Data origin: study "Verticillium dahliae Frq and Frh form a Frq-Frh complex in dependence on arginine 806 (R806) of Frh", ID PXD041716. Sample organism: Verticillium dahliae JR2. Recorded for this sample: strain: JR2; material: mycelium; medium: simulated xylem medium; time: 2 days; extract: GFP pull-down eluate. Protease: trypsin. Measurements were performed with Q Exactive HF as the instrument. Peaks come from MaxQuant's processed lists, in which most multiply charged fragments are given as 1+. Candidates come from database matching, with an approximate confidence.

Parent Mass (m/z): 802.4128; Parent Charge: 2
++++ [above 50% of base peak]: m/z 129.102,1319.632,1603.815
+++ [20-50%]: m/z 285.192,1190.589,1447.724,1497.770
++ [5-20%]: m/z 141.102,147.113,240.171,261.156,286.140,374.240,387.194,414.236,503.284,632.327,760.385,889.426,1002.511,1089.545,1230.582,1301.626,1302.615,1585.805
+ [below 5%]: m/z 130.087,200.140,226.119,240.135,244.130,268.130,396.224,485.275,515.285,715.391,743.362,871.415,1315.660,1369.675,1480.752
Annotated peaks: 147.113 (y1 +K), 261.156 (y2 +N), 374.240 (y3 +L), 503.284 (y4 +E), 632.327 (y5 +E), 760.385 (y6 +Q), 889.426 (y7 +E), 1002.511 (y8 +I), 1089.545 (y9 +S), 1190.589 (y10 +T), 1319.632 (y11 +E), 1447.724 (y12 +K), 285.192 (b2 +[Carbamidomethyl]-VK), 414.236 (b3 +E), 515.285 (b4 +T), 715.391 (b6 +SI), 1230.582 (b10), 130.087 (y1-NH3), 244.130 (y2-NH3), 485.275 (y4-H2O), 743.362 (y6-NH3), 871.415 (y7-H2O), 1301.626 (y11-H2O), 1302.615 (y11-NH3), 396.224 (b3-H2O), 129.102 (a1), 1603.815 (parent)
Proposed peptide: [Carbamidomethyl]-VKETSIEQEELNK
Match probability: 85%
Other candidates: other [15%]
Modified residues: carbamidomethylation on the N-terminus; Molecular formula: C67H114N18O27; Precursor error: +0.6 ppm; Cleavages seen: 12 of 12; Observed mass: 1602.811 Da